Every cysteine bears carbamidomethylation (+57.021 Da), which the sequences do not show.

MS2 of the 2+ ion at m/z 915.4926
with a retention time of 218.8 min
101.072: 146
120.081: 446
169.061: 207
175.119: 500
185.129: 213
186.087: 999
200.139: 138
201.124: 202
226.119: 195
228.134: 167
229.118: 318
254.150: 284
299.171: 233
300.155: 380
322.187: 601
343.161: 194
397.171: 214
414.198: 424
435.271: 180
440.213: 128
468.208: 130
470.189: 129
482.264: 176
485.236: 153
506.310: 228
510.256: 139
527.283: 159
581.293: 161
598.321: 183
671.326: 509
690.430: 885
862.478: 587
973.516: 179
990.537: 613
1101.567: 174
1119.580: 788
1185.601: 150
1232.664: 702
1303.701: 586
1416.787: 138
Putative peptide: ANIDLALEQGDALALFR - confident
Mods: none
Formula: C81H132N22O26
Precursor mass error: +1.3 ppm
Share of listed intensity explained: 86%
Bond coverage: 13 of 16
Taxon: Homo sapiens
Order not shown by the fragments: A1-N2, G10-D11, A12-L13
Peak assignments: 175.119 (y1+) | 322.187 (y2+) | 435.271 (y3+) | 506.310 (y4+) | 690.430 (y6+) | 862.478 (y8+) | 990.537 (y9+) | 1119.580 (y10+) | 1232.664 (y11+) | 1303.701 (y12+) | 1416.787 (y13+) | 186.087 (b2+) | 299.171 (b3+) | 414.198 (b4+) | 527.283 (b5+) | 598.321 (b6+) | 973.516 (y9-NH3+) | 1101.567 (y10-H2O+) | 169.061 (b2-NH3+) | 397.171 (b4-NH3+) | 510.256 (b5-NH3+) | 581.293 (b6-NH3+) | 185.129 (int(LA)) | 200.139 (int(NI-CO)) | 201.124 (int(ID-CO)) | 228.134 (int(NI)) | 229.118 (int(ID)) | 300.155 (int(DLA)) | 343.161 (int(NID)) | 101.072 (Q immonium) | 120.081 (F immonium)

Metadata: Sample origin: Homo sapiens. Sample details: material: peripheral blood mononuclear cells; treatment: untreated control; extract: cytoplasmic proteins; method: LC-MS/MS, Q Exactive. For these spectra the fragmentation method was HCD.